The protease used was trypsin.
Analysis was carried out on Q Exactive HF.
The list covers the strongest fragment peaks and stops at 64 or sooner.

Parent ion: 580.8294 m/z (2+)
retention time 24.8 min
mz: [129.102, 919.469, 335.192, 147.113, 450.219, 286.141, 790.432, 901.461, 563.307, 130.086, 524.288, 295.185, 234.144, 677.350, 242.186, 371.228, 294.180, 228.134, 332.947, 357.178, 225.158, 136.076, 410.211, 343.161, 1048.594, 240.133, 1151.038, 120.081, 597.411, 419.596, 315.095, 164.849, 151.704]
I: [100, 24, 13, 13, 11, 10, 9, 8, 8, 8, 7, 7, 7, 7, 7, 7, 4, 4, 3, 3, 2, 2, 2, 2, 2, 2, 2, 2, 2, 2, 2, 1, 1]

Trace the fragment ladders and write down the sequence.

Given a precursor m/z of 580.8294 and a charge of 2+, the neutral mass equals 1159.644 Da.

Start at 19.018 (water plus a proton) and follow the y series from the C-terminus:
y1 147.113: +128.095 = K
y2 234.144: +87.031 = S
y3 335.192: +101.048 = T
y4 450.219: +115.027 = D
y5 563.307: +113.088 = L/I
y6 677.350: +114.043 = N
y7 790.432: +113.082 = L/I
y8 919.469: +129.037 = E
Mass difference, last y ion to MH+: 241.18 = a gap (could be K + L/I, in either order)

We read the b series from the N-terminus, starting from a proton (1.007):
b2 242.186: +241.179 = a gap (could be K + L/I, in either order)
b3 371.228: +129.042 = E

So far the sequence reads {241.179}ELNLDTSK, with masses in place of the unread parts. L is written for L/I.

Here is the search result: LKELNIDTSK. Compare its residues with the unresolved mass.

241.179 Da is LK, whose residues add up to 241.179.
The peptide's calculated mass is 1159.645 Da.

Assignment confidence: 99%
What each peak is: 129.10 = y1-H2O | 130.09 = y1-NH3 | 147.11 = y1 | 225.16 = b2-NH3 | 228.13 = int(LN) | 234.14 = y2 | 242.19 = b2 | 335.19 = y3 | 343.16 = int(NID) | 357.18 = int(ELN) | 371.23 = b3 | 450.22 = y4 | 524.29 = y9²⁺ | 563.31 = y5 | 677.35 = y6 | 790.43 = y7 | 901.46 = y8-H2O | 919.47 = y8